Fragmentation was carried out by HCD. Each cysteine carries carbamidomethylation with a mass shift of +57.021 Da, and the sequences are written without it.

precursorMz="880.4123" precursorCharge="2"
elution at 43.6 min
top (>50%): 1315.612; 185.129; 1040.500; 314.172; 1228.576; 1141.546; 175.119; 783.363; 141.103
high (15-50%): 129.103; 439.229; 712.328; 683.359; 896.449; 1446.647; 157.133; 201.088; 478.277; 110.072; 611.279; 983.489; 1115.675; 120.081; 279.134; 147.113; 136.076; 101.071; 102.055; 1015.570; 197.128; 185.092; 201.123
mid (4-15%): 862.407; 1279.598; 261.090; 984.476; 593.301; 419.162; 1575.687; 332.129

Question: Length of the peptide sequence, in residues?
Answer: Peptide length = 17 residues.

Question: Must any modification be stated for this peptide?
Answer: None to report.

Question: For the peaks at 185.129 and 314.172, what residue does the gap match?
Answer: Gap 129.043: glutamate (E), residue mass 129.043.

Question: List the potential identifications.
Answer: IAEMSSTGSLATGDYTR (0.99)

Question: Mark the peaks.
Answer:
102.055	imm(E)
136.076	imm(Y)
157.133	a2
175.119	y1
185.129	b2
201.088	internal AE
201.123	internal SL
261.090	internal EM
314.172	b3
332.129	internal AEM
419.162	internal AEMS
439.229	y3
611.279	y5
712.328	y6
783.363	y7
896.449	y8
983.489	y9
1040.500	y10
1141.546	y11
1228.576	y12
1315.612	y13
1446.647	y14
1575.687	y15

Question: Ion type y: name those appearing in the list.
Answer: y1, y3, y5, y6, y7, y8, y9, y10, y11, y12, y13, y14 and y15.

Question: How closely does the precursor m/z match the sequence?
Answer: The calculated m/z comes out at 880.4120, for an error of +0.4 ppm.

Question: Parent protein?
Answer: Uridine 5'-monophosphate synthase (UMPS, P11172), residues 368 to 384.

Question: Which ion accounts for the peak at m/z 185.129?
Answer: The peak at m/z 185.129 is assigned to b2, which represents the first 2 residues (IA), charge 1+.